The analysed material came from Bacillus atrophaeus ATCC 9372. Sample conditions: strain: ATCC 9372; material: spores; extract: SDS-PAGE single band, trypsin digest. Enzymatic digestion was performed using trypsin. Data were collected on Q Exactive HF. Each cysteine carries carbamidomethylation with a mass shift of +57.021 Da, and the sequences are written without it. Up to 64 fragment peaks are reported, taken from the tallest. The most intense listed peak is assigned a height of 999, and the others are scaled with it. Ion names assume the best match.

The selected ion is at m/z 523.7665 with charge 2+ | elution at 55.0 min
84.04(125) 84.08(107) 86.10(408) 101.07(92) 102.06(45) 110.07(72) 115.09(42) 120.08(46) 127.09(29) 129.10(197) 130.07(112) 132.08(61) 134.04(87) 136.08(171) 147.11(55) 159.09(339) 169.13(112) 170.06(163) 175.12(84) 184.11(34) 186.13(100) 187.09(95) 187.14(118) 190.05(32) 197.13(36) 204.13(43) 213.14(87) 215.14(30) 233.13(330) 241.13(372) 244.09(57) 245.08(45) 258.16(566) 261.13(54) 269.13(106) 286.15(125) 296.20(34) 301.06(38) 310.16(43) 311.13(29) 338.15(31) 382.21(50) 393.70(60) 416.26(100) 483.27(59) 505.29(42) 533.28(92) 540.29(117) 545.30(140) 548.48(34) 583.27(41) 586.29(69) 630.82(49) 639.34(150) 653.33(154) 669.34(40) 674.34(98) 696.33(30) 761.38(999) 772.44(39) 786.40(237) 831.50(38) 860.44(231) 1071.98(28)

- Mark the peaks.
  y1+ 175.12
y3+ 416.26
y4+ 545.30
y5+ 674.34
y6+ 761.38
y7+ 860.44
b2+ 286.15
a2+ 258.16
Imm-E-H2O 84.04
Imm-L/I 86.10
Imm-Q 101.07
Imm-E 102.06
Imm-W 159.09

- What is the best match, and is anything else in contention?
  {"WVSEELQR": "99%"}

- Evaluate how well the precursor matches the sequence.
  By calculation the m/z is 523.7669, which means an error of -0.8 ppm.

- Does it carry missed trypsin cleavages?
  No, none.